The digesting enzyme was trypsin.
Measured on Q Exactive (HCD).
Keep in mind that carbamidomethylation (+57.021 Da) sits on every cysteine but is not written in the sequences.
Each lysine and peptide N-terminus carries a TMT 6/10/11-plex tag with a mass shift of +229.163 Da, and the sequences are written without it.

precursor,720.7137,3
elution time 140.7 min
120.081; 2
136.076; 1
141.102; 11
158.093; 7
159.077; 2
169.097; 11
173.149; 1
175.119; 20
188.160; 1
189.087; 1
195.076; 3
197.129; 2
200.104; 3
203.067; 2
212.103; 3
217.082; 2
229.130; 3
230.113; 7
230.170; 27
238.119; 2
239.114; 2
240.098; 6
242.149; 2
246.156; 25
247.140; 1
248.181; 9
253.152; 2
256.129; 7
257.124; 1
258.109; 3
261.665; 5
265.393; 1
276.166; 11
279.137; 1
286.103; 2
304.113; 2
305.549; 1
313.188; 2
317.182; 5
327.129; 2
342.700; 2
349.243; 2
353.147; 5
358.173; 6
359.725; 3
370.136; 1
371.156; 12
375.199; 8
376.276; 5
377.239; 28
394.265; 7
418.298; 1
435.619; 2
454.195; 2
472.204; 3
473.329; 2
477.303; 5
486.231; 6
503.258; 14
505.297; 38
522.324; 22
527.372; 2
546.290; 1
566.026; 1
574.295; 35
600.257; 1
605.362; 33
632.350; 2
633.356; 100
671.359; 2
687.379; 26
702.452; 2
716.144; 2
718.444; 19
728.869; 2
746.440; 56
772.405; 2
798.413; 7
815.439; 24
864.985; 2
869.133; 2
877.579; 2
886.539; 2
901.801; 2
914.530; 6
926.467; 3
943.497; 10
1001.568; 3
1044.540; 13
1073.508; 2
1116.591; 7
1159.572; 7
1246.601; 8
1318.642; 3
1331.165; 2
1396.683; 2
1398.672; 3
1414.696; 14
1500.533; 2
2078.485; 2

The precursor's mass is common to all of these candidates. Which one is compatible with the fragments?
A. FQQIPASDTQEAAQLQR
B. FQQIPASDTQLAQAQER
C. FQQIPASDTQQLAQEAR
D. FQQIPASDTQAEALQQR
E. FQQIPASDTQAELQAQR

It's C: FQQIPASDTQQLAQEAR. Ion types: b and y; matched: 14 for A, 15 for B, 19 for C, 14 for D and 14 for E.

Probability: 0.99
What each peak is: y1 (175.119); y2 (246.156); y3 (375.199); y4 (503.258); y5 (574.295); y6 (687.379); y7 (815.439); y8 (943.497); y9 (1044.540); y10 (1159.572); y11 (1246.601); y13 (1414.696); b1 (377.239); b2 (505.297); b3 (633.356); b4 (746.440); b6 (914.530); b7 (1001.568); b8 (1116.591); y1-NH3 (158.093); y2-NH3 (229.130); y3-NH3 (358.173); y4-NH3 (486.231); y5-NH3++ (279.137); y7-NH3 (798.413); y8-NH3 (926.467); y13-H2O (1396.683); a1 (349.243); a2 (477.303); a3 (605.362); a4 (718.444); a6 (886.539); internal PA-CO (141.102); internal AS (159.077); internal PA (169.097); internal DT-CO (189.087); internal AQ (200.104); internal SD (203.067); internal TQ-H2O (212.103); internal DT (217.082); internal TQ (230.113); internal PAS-H2O (238.119); internal QE-H2O (240.098); internal QI (242.149); internal PAS (256.129); internal QQ (257.124); internal QE (258.109); internal SDT-H2O (286.103); internal SDT (304.113); internal QLA (313.188); internal PASD (371.156); internal PASDT (472.204); imm. F (120.081); tag ion (230.170)